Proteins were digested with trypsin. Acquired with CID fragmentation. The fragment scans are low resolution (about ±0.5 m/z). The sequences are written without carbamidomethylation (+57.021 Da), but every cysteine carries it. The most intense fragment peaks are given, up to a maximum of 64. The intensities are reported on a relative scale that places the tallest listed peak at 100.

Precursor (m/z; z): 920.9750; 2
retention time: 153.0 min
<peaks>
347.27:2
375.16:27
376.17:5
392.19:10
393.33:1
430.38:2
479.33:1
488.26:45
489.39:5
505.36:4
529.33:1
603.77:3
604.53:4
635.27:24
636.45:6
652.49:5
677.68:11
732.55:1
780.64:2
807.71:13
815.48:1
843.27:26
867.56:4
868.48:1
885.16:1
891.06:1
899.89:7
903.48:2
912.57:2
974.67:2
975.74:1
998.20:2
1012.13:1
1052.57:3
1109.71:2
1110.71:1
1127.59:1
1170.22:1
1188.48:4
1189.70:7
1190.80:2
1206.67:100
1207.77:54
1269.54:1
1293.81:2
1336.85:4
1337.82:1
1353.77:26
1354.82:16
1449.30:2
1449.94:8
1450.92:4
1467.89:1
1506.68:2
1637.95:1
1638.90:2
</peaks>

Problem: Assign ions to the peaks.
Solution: 392.19 y4 | 505.36 y5 | 652.49 y6 | 867.56 y8 | 1052.57 y10 | 1109.71 y11 | 1206.67 y12 | 603.77 y12(2+) | 1353.77 y13 | 677.68 y13(2+) | 807.71 y15(2+) | 843.27 y16(2+) | 375.16 b3 | 488.26 b4 | 1188.48 y12-18 | 347.27 a3 | 635.27 b5 or y6-17 | 376.17 b3+i | 393.33 y4+i | 489.39 b4+i | 868.48 y8+i | 1110.71 y11+i | 1207.77 y12+i | 1354.82 y13+i

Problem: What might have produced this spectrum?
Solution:
#1 [Carbamyl]-IAFLFPGQGSQFIGMGK | 0.90

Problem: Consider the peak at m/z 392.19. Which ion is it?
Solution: The ion y4 gives the peak at m/z 392.19; it corresponds to the last 4 residues (GMGK), charge 1+.

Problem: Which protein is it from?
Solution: Malonyl CoA-acyl carrier protein transacylase (fabD, P71019), residues 4 to 20.